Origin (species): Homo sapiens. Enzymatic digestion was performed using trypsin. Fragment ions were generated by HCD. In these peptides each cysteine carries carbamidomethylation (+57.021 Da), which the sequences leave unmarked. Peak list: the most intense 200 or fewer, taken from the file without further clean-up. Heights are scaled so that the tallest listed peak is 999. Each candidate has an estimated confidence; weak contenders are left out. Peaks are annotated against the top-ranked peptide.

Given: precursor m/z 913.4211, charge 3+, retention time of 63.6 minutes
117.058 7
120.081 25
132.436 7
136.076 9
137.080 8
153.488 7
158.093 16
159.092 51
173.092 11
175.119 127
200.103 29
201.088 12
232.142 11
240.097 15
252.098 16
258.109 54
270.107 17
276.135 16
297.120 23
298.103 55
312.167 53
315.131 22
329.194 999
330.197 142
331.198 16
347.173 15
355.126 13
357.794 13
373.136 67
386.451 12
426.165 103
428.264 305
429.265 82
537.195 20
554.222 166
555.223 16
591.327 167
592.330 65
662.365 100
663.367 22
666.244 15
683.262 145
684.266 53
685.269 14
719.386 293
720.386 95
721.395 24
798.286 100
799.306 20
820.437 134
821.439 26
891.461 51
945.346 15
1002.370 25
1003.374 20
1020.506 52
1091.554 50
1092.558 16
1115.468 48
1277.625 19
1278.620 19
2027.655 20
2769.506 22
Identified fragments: 120.081 is Imm-F; 136.076 is Imm-Y; 158.093 is y_1-NH3; 159.092 is Imm-W; 173.092 is internal AT; 175.119 is y_1; 200.103 is internal AQ; 201.088 is internal AE; 232.142 is y_2; 240.097 is internal QE-H2O; 258.109 is internal QE; 270.107 is a_3; 276.135 is internal FQ; 298.103 is b_3; 312.167 is y_3-NH3; 315.131 is internal DAQ; 329.194 is y_3; 330.197 is y_3 M+1; 331.198 is y_3 M+2; 347.173 is internal FQA; 355.126 is internal QED-H2O; 373.136 is internal QED; 426.165 is b_4; 428.264 is y_4; 429.265 is y_4 M+1; 537.195 is b_5-NH3; 554.222 is b_5; 555.223 is b_5 M+1; 591.327 is y_5; 592.330 is y_5 M+1; 662.365 is y_6; 663.367 is y_6 M+1; 666.244 is b_6-NH3; 683.262 is b_6; 684.266 is b_6 M+1; 685.269 is b_6 M+2; 719.386 is y_7; 720.386 is y_7 M+1; 721.395 is y_7 M+2; 798.286 is b_7; 820.437 is y_8; 821.439 is y_8 M+1; 891.461 is y_9; 945.346 is b_8; 1002.370 is b_9; 1003.374 is b_9 M+1; 1020.506 is y_10; 1091.554 is y_11; 1092.558 is y_11 M+1; 1115.468 is b_10; 1277.625 is y_12; 1278.620 is y_12 M+1
Hits:
- (pyro)-QDAQQEDFGIFQAWAEATGAYVPGR (0.99)
Molecular formula: C123H172N32O40 | Precursor mass error: +0.2 ppm | Organism: Homo sapiens | Residues whose order the peaks leave open: Q1-A3, F11-A13